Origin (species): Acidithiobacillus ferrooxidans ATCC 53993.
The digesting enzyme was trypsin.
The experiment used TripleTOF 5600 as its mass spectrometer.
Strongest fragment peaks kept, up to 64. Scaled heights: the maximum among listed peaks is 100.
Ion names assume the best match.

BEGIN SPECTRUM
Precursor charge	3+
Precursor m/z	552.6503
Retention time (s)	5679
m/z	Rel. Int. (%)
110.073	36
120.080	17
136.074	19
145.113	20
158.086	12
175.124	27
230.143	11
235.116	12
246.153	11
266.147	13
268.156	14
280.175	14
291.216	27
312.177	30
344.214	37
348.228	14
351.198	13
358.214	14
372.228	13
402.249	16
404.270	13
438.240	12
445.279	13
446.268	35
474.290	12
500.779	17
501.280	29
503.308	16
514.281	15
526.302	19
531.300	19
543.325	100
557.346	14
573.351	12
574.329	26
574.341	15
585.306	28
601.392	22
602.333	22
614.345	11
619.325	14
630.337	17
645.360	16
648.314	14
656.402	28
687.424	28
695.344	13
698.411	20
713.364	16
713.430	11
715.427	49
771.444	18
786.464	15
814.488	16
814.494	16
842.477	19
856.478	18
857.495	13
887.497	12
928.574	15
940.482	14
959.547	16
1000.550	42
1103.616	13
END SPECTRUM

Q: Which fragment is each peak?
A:
246.153 → b1
358.214 → b5^2+
372.228 → y3-NH3
446.268 → y4
500.779 → b8^2+
503.308 → a3
514.281 → b3-NH3
526.302 → y5-NH3
531.300 → b3
543.325 → y5
574.341 → a4
585.306 → b4-NH3
602.333 → b4
656.402 → y6
687.424 → a5
715.427 → b5
771.444 → y7
814.488 → b6
842.477 → y8
1000.550 → b8

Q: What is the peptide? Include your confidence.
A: (itraq4)-TREALVADLPGLTR
Confidence: firm, 99%

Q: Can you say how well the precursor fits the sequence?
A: The calculated m/z comes out at 552.6569, for an error of -11.9 ppm.